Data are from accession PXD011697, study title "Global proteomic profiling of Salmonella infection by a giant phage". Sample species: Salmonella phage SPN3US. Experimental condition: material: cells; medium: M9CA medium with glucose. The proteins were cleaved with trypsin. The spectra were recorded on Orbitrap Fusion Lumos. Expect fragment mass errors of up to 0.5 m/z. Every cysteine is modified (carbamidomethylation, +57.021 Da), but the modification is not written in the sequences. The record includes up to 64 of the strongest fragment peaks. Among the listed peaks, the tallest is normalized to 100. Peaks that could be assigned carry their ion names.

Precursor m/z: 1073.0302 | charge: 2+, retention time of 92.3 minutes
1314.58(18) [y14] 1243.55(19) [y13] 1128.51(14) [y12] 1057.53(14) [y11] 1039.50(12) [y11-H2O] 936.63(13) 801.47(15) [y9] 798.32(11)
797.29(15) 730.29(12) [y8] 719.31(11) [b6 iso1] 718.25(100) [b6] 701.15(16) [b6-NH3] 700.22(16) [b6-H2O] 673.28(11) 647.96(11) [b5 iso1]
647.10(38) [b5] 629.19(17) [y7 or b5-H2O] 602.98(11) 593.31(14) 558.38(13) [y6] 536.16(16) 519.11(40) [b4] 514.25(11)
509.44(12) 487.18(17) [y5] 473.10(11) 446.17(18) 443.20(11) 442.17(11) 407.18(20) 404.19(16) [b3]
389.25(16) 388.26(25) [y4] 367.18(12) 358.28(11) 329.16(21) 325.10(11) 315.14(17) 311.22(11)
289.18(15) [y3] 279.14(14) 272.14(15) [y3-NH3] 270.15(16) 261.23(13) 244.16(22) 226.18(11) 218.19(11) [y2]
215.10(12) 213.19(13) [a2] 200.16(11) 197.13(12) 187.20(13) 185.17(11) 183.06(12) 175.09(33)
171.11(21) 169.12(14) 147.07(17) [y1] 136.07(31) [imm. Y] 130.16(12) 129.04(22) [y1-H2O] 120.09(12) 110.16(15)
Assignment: (pyro)-QEYDQALADAQQATAAVVAAK [firm]
Mods: cyclisation to pyroglutamate on the N-terminus
Mass error: +3.4 ppm
Backbone bonds with an ion: 16 of 20
Observed mass: 2144.046 Da
Order not fixed by the main ion series: Q1-Y3, T14-A15